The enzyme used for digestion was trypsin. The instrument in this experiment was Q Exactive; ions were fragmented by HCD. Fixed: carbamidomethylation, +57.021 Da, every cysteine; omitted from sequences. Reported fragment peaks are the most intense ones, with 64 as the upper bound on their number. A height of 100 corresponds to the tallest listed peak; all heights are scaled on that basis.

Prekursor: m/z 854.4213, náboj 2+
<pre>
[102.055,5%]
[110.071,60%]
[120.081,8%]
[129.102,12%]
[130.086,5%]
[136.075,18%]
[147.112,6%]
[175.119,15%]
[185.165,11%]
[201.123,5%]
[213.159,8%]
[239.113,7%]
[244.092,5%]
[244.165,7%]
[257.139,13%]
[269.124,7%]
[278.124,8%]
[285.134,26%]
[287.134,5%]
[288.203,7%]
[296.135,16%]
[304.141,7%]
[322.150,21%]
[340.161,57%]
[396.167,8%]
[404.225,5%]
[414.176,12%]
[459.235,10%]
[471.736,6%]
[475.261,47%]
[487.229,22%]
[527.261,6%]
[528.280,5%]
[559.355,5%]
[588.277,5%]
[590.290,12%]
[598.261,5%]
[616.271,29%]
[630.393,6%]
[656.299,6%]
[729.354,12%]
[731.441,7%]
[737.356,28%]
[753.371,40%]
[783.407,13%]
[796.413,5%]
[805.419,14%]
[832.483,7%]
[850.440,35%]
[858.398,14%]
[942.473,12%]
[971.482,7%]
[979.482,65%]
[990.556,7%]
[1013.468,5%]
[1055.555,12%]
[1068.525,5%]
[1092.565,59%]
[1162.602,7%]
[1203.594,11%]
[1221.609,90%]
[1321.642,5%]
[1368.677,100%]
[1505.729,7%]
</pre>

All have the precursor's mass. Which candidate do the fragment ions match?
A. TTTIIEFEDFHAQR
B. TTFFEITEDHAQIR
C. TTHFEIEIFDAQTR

C. b and y ions matched: 3 for A, 4 for B and 18 for C.

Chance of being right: 99%
Peaks accounted for: 1368.68 y11; 1221.61 y10; 979.48 y8; 110.07 Imm-H; 1092.57 y9; 340.16 b3; 475.26 y4; 753.37 y12^2; 850.44 y7; 616.27 b5; 737.36 y6; 285.13 internal HF; 487.23 b4; 322.15 b3-H2O; 175.12 y1; 858.40 b7; 257.14 internal HF-CO; 414.18 internal HFE; 729.35 b6; 590.29 y5; 1203.59 y10-H2O; 459.24 a4; 396.17 internal HFE-H2O; 120.08 Imm-F; 1505.73 y12; 971.48 b8; 239.11 internal TH; 527.26 internal HFEI; 404.23 y3; 598.26 b5-H2O; 588.28 a5; 102.06 Imm-E